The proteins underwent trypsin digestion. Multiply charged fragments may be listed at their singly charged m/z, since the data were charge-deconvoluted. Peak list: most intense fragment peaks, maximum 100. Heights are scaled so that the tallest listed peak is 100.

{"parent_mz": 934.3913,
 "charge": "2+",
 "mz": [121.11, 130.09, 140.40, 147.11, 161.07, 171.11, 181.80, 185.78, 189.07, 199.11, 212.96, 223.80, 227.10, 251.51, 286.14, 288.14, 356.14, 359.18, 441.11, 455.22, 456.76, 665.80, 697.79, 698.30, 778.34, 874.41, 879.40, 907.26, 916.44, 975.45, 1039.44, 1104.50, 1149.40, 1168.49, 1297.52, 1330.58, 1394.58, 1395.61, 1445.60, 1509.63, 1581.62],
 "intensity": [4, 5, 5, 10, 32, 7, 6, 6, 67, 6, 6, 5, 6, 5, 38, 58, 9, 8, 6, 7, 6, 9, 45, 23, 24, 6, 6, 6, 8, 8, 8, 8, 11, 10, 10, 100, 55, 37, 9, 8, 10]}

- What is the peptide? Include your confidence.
  GMVADPEEC[Carbamidomethyl]DM[Oxidation]EELVK [secure]

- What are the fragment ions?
  - y1-NH3, 130.09
- y1, 147.11
- a2, 161.07
- internal-VA, 171.11
- b2, 189.07
- internal-PE-CO, 199.11
- internal-PE, 227.10
- internal-VAD, 286.14
- b3, 288.14
- internal-PEE, 356.14
- b4, 359.18
- y11-CH4SO 2+, 665.80
- y11 2+, 697.79
- y7, 879.40
- y8-CH4SO, 975.45
- y8, 1039.44
- y9, 1168.49
- y10, 1297.52
- y11-CH4SO, 1330.58
- y11, 1394.58
- y12-CH4SO, 1445.60
- y12, 1509.63

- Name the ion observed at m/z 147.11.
  What appears at m/z 147.11 is y1, namely the last residue (K), charge 1+.

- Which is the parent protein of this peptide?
  NADPH--cytochrome P450 reductase (LOC113507001, A0A7E5WXT0, Trichoplusia ni), residues 118 to 133.